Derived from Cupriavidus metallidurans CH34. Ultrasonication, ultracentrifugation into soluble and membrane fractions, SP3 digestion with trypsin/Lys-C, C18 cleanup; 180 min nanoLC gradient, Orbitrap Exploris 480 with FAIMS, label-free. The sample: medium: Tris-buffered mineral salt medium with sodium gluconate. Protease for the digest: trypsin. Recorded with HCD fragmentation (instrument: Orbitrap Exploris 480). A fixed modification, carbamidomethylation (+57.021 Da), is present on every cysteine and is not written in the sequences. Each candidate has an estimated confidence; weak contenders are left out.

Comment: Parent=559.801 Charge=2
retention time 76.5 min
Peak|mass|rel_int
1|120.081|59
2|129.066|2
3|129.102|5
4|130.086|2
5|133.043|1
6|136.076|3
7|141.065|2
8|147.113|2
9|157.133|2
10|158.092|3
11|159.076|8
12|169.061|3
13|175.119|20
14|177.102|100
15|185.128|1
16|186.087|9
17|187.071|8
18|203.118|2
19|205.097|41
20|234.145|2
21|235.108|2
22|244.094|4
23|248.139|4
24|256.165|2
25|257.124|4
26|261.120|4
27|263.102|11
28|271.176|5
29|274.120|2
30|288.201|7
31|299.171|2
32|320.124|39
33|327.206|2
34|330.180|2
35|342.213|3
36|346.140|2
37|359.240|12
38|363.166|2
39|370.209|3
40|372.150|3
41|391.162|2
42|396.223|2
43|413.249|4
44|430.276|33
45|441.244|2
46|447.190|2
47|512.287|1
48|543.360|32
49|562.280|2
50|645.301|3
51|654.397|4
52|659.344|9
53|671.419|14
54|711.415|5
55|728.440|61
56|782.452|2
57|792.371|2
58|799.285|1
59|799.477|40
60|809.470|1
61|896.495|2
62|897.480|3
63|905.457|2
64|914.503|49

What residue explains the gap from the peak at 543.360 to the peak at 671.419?
That is a gap of 128.059, so it matches glutamine (Q) (residue mass 128.059).

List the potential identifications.
GFDAGQIAALR, 0.99

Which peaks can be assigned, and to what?
177.102 → a2
728.440 → y7
120.081 → imm F
914.503 → y9
205.097 → b2
799.477 → y8
320.124 → b3
430.276 → y4
543.360 → y5
175.119 → y1
671.419 → y6
359.240 → y3
263.102 → int(FD)
186.087 → int(GQ)
187.071 → int(DA)
159.076 → int(DA-CO)
288.201 → y2
271.176 → y2-NH3
711.415 → y7-NH3
257.124 → int(AGQ)
244.094 → int(DAG)
654.397 → y6-NH3
413.249 → y4-NH3
897.480 → y9-NH3
342.213 → y3-NH3
372.150 → int(DAGQ)
158.092 → y1-NH3
370.209 → int(AGQI)
391.162 → b4
896.495 → y9-H2O
256.165 → int(IAA)
129.066 → int(AG)
235.108 → int(FD-CO)
363.166 → a4
782.452 → y8-NH3
299.171 → int(GQI)
157.133 → int(IA-CO)
185.128 → int(IA)